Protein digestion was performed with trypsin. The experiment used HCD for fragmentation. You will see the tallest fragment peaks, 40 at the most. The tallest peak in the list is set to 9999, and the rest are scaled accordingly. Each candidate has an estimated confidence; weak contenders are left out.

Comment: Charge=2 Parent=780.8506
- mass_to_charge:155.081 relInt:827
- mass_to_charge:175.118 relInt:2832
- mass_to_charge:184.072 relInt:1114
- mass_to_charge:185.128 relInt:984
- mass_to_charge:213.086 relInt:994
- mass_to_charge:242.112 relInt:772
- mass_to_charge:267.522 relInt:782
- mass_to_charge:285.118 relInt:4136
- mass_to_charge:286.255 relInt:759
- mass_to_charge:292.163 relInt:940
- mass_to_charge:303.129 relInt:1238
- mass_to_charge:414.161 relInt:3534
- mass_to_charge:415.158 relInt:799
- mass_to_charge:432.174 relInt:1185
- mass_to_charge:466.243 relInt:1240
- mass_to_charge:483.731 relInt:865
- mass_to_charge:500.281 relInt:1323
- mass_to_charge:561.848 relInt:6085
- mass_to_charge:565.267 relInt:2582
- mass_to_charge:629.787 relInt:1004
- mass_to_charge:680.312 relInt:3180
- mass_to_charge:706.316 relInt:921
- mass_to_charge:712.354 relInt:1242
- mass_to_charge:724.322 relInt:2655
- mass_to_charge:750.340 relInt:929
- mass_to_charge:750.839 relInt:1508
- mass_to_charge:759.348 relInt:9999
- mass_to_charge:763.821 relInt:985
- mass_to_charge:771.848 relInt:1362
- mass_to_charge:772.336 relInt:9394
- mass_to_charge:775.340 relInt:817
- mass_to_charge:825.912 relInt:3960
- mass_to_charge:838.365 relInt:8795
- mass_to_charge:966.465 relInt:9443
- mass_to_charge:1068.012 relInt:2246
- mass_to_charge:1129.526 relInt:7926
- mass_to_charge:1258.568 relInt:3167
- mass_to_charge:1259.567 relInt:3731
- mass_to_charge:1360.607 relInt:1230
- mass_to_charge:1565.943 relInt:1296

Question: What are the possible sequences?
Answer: [Carbamyl]-SATEYKNEEYQR, very high

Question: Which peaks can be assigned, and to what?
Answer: {"y1": 175.118, "b2-H2O": 184.072, "b3-H2O": 285.118, "int. YK": 292.163, "b3": 303.129, "b4-H2O": 414.161, "b4": 432.174, "y3": 466.243, "y7++": 483.731, "y8++": 565.267, "y9++": 629.787, "y10++": 680.312, "y5": 724.322, "precursor-H2O++": 771.848, "precursor-NH3++": 772.336, "y6": 838.365, "y7": 966.465, "y8": 1129.526, "y9": 1258.568, "y9 13C": 1259.567}

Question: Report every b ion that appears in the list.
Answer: b3 and b4.